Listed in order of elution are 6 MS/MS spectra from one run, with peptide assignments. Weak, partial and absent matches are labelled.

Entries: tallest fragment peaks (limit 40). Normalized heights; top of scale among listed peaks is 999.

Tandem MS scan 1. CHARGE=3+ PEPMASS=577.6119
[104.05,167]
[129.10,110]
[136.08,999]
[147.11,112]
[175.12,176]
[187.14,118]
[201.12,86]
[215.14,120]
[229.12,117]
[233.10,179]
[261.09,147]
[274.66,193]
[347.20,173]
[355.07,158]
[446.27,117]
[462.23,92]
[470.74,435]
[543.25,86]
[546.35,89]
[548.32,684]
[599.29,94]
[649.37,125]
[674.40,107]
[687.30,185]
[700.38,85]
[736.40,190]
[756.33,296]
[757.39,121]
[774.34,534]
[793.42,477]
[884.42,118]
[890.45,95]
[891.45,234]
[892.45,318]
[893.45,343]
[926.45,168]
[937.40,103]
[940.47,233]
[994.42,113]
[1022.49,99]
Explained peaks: y1 +R = 175.12, y4 +PIY = 548.32, y4 2+ = 274.66, y5 +T = 649.37, y6 +S = 736.40, y7 +G = 793.42, b4 = 543.25, b6 +SG = 687.30, b7 +S = 774.34, b8 +Y = 937.40, b9 +G = 994.42, b7-H2O = 756.33, imm. Y = 136.08
Peptide: RQEESGSYGSTPIYR as its M+1 isotope [very high]
Formula: C73H112N22O27
Neutral mass: 1729.814 Da (M+1 peak)

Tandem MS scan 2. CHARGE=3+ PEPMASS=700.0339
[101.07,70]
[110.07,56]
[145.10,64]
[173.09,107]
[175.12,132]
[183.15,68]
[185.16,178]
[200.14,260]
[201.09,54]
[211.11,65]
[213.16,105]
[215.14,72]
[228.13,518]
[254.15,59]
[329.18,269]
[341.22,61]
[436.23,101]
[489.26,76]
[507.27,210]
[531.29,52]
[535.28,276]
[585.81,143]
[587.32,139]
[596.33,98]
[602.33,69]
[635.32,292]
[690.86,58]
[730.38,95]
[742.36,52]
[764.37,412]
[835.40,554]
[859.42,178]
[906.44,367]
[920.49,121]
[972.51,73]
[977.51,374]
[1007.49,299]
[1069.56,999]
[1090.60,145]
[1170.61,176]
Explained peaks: y1 +R = 175.12, y3 +NF = 436.23, y4 +A = 507.27, y5 +Q = 635.32, y6 +E = 764.37, y7 +A = 835.40, y8 +A = 906.44, y9 +T = 1007.49, b2 +IV = 213.16, b3 +Q = 341.22, b9 = 920.49, b10 +G = 977.51, b10 2+ = 489.26, b11 +L = 1090.60, b12 2+ +T = 596.33, b12-H2O 2+ = 587.32, a2 = 185.16, int. TA-CO = 145.10, int. TA = 173.09, int. VQ-CO = 200.14, int. AE = 201.09, int. LT = 215.14, int. VQ = 228.13, imm. Q = 101.07, imm. H = 110.07
Peptide: IVQLHNSGAGLTAAEQANFR as its M+1 isotope [high]; or IVQLHNSGGALTAAEQANFR as its M+1 isotope [very low]
Formula: C90H145N29O29
Neutral mass: 2097.080 Da (M+1 peak)

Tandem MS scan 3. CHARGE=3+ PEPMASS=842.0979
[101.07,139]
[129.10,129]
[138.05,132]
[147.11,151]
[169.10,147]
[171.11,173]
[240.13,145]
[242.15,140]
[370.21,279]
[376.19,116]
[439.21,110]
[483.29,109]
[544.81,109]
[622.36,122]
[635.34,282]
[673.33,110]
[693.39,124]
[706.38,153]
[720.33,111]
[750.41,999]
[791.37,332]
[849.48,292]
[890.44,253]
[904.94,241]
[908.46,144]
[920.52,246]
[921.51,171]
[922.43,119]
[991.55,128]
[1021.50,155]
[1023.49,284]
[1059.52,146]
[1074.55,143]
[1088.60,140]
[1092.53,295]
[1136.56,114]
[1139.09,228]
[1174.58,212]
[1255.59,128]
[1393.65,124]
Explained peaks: y1 +K = 147.11, y3 +YE = 439.21, y5 +PV = 635.34, y6 +A = 706.38, y8 +AM = 908.46, y9 +D = 1023.49, y10 +I = 1136.56, y16 2+ = 904.94, b2 +LG = 171.11, b3 +A = 242.15, b4 +Q = 370.21, b5 +I = 483.29, y1-H2O = 129.10, y8-H2O = 890.44, int. PDKQGF = 673.33, imm. Q = 101.07
Peptide: LGAQITMPDKQGFIDAMAPVYEK as its M+1 isotope [very high]
Formula: C113H179N27O34S2
Neutral mass: 2523.272 Da (M+1 peak)

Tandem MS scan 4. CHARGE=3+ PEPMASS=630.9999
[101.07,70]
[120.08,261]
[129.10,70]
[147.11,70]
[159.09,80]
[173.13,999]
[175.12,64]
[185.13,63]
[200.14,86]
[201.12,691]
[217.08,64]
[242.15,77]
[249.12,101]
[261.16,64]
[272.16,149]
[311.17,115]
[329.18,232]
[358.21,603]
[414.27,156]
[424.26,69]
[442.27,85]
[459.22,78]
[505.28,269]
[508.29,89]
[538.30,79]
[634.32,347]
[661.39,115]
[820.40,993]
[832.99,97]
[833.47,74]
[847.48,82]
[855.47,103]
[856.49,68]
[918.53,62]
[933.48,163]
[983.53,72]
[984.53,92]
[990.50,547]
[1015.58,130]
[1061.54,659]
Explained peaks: y1 +K = 147.11, y6 = 661.39, y8 +SV = 847.48, y9 +A = 918.53, y10 +P = 1015.58, y10 2+ = 508.29, b2 +TD = 217.08, y1-H2O = 129.10, y3-H2O = 358.21, imm. Q = 101.07, imm. F = 120.08
Peptide: TDTPVFDVPASVSVVTQK as its M+1 isotope [high]
Formula: C84H136N20O29
Protein: Outer membrane siderophore receptor (fhuA1, Q1M7I1)
Organism: Rhizobium johnstonii
Neutral mass: 1889.978 Da (M+1 peak)

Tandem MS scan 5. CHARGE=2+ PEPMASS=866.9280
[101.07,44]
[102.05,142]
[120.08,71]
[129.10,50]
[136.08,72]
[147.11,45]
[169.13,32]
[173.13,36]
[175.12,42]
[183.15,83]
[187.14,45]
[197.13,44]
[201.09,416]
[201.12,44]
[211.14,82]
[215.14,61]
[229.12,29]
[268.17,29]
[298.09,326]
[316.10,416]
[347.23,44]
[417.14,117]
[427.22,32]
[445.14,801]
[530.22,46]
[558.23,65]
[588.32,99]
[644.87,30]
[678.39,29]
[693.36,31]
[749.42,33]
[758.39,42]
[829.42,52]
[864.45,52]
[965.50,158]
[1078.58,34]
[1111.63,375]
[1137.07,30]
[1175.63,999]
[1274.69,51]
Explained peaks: y1 +K = 147.11, y3 +SL = 347.23, y6 +M(ox)IA = 678.39, y7 +A = 749.42, y8 +D = 864.45, y9 +T = 965.50, y10 +L = 1078.58, y11 +P = 1175.63, y11 2+ = 588.32, y12 2+ +I = 644.87, b3 +C(pyrocam)TA = 316.10, b4 +E = 445.14, b5 +I = 558.23, y1-H2O = 129.10, y11-CH4SO = 1111.63, b3-H2O = 298.09, a4 = 417.14, a5 = 530.22, int. SL-CO = 173.13, int. IP-CO = 183.15, int. LT-CO = 187.14, int. LT-H2O = 197.13, int. AE = 201.09, int. SL = 201.12, int. IP = 211.14, int. LT = 215.14, int. PLTD = 427.22, imm. E = 102.05
Peptide: C(pyrocam)TAEIPLTDAM(ox)IASLK [moderate]
Neutral mass: 1731.841 Da

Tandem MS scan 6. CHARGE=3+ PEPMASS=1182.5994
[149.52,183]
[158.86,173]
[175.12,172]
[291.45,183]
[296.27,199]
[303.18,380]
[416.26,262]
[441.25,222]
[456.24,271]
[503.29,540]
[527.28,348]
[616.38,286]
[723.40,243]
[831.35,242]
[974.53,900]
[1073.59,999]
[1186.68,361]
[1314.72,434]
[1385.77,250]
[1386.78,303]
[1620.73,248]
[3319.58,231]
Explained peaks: y1 +R = 175.12, y2 +Q = 303.18, y3 +L = 416.26, y4 +S = 503.29, y5 +L = 616.38, y8 +TEQ = 974.53, y9 +V = 1073.59, y10 +I = 1186.68, y11 +Q = 1314.72, y12 +A = 1385.77, b5 = 456.24, b6 +A = 527.28, b8-H2O = 723.40, int. QAQI = 441.25, y12 isotope = 1386.78
Peptide: AGDVLATLDN(deam)GDYQNALDLAQAQIVTEQLSLQR as its M+1 isotope [low]; or AGDVLATLDNGDYQN(deam)ALDLAQAQIVTEQLSLQR as its M+1 isotope [very low]; or AGDVLATLDNGDYQNALDLAQAQIVTEQLSLQR as its M+2 isotope [very low]
Neutral mass: 3544.776 Da (M+1 peak)

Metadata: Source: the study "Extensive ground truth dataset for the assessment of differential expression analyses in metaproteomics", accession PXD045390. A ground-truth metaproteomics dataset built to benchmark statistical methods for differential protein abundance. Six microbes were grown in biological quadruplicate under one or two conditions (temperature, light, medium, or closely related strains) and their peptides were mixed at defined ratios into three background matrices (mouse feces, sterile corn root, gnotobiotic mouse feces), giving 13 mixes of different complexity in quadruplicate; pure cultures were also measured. The peptides come from proteins digested with trypsin. Acquired on Orbitrap Exploris 480 with HCD.